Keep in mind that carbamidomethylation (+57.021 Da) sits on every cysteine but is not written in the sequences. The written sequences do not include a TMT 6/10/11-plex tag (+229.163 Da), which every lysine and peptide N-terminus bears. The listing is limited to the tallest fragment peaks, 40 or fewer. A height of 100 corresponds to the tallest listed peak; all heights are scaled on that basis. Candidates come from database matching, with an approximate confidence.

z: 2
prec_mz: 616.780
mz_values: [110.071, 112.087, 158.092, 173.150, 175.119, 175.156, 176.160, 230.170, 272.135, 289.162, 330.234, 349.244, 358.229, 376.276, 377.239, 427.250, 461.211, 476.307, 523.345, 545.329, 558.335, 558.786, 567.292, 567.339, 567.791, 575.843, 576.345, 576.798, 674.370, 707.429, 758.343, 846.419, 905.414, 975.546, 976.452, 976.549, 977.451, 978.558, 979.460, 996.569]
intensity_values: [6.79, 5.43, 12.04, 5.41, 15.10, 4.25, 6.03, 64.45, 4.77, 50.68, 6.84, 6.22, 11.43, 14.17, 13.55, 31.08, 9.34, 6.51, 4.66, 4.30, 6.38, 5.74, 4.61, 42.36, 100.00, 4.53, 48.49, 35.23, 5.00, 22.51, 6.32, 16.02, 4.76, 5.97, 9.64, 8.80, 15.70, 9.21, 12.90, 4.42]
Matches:
1) FVS[+79.9663]EGDGGR (confidence 99%)
Chemical formula: C46[13C]4H79N13[15N]O20P
Theoretical neutral mass: 1231.5437 Da
Backbone bonds with an ion: 5 of 8
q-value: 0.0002
Observed mass: 1231.545 Da
Order not fixed by the main ion series: S3-E4, G5-D6
What each peak is:
- 175.119: y1
- 289.162: y3
- 461.211: y5
- 377.239: b1
- 476.307: b2
- 158.092: y1-NH3
- 272.135: y3-NH3
- 758.343: y8-H3PO4
- 545.329: b3-H3PO4
- 674.370: b4-H3PO4
- 846.419: b6-H3PO4
- 349.244: a1
- 567.791: precursor-H3PO4++
- 112.087: Imm-R-NH3
- 230.170: whole tag

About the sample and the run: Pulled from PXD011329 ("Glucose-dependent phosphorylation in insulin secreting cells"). Sample: Rattus norvegicus. The protease used was trypsin. The peptides were measured on LTQ Orbitrap Elite.